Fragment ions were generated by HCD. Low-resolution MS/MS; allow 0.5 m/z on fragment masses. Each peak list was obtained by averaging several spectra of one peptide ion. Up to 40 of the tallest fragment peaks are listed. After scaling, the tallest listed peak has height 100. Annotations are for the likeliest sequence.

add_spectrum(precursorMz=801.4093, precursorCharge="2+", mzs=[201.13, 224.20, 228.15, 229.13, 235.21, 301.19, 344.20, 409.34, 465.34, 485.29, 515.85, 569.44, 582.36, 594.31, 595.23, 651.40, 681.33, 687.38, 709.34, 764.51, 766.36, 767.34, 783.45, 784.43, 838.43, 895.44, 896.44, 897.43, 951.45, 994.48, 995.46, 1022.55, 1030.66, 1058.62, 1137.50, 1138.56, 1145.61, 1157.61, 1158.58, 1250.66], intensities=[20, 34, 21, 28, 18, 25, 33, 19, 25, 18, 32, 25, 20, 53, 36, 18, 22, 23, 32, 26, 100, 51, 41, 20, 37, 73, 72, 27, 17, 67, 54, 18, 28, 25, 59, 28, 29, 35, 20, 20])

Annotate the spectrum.
y4 465.34, y6 +AD 651.40, y7 +I 764.51, y9 +HE 1030.66, y9 2+ 515.85, y10 +D 1145.61, y12 2+ +DI 687.38, b2 +ID 229.13, b3 +D 344.20, b6 +IDH 709.34, b7 +E 838.43, b8 +I 951.45, b9 +A 1022.55, b10 +D 1137.50, b10 2+ 569.44, a6 681.33, a2 or y2-NH3 201.13, b10 isotope 1138.56

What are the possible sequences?
IDDIDHEIADL(+6)QAK
Estimated confidence: 0.99

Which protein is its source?
Proline/betaine transporter (proP, P0C0L7), residues 474 to 487.

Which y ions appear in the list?
y4, y6, y7, y9, y10 and y12.